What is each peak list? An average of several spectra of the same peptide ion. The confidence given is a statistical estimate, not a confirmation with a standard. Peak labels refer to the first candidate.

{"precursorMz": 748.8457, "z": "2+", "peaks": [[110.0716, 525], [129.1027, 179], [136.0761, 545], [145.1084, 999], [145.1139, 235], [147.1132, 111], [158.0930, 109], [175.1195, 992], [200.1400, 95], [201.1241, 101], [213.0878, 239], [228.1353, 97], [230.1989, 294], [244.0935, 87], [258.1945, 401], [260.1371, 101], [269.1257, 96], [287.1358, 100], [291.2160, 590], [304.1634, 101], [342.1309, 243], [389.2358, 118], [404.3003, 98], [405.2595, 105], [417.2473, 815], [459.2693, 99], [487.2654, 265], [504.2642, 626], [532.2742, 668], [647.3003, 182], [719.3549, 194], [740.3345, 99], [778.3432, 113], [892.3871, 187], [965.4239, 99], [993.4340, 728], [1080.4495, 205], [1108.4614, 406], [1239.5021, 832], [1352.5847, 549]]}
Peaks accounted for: 145.1084 -> tag ion | 158.0930 -> y1-NH3 | 175.1195 -> y1 | 230.1989 -> a1 | 258.1945 -> b1 | 287.1358 -> y2-NH3 | 304.1634 -> y2 | 389.2358 -> b2 | 417.2473 -> y3 | 504.2642 -> b3 | 532.2742 -> y4 | 647.3003 -> y5 | 719.3549 -> b5 | 740.3345 -> p-NH3++ | 778.3432 -> y6 | 892.3871 -> y7 | 965.4239 -> b7 | 993.4340 -> y8 | 1080.4495 -> b8 | 1108.4614 -> y9 | 1239.5021 -> y10
Top candidate: (+144.10)-IMDTNMDDIER (99%)
Modified residues: an iTRAQ 4-plex tag on the N-terminus | Calculated monoisotopic mass: 1495.6769 Da | Matched intensity: 65% | Cleavages seen: 10 of 10 | Order not shown by the fragments: none

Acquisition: The sample under study is from Plasmodium falciparum. Acquired with HCD fragmentation.